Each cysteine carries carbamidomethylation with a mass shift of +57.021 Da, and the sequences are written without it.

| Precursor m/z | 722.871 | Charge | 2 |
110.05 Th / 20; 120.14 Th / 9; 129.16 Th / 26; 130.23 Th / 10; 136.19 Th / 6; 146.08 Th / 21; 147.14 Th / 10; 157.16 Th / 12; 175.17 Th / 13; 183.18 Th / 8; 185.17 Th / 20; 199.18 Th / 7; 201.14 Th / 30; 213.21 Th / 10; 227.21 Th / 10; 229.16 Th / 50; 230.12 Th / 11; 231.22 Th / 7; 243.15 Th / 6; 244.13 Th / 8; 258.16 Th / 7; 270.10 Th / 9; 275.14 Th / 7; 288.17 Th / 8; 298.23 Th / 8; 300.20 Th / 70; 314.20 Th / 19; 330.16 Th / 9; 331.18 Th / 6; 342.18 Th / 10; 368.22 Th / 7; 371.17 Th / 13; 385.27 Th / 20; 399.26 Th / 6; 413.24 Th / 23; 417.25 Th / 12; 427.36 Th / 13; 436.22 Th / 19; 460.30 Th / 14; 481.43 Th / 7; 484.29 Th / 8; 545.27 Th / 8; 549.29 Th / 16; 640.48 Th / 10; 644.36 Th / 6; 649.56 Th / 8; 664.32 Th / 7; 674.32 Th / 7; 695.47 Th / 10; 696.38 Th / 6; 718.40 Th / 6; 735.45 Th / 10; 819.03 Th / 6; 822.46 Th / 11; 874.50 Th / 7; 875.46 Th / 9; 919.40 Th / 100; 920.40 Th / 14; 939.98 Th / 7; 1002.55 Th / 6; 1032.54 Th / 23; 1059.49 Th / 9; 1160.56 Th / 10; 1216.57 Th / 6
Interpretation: VEAILPSADLCEK (prob. 99%)
PTMs: only the fixed ones
Theoretical neutral mass: 1443.7279 Da
Intensity explained: 53%
Measured neutral mass: 1443.727 Da
What each peak is: y1-H2O 129.16, y1 147.14, a2 201.14, b2 229.16, y2-H2O 258.16, b3 300.20, y6++ 368.22, a4 385.27, b4 413.24, y3 436.22, y8++ 460.30, y4 549.29, y5 664.32, y6-NH3 718.40, y6 735.45, y7 822.46, y8 919.40, y8 13C 920.40, y9 1032.54, y11 1216.57

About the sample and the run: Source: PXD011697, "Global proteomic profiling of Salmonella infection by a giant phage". Proteins were subjected to digestion with trypsin. MS used: Orbitrap Fusion Lumos. MS2 resolution: low (0.5 m/z tolerance).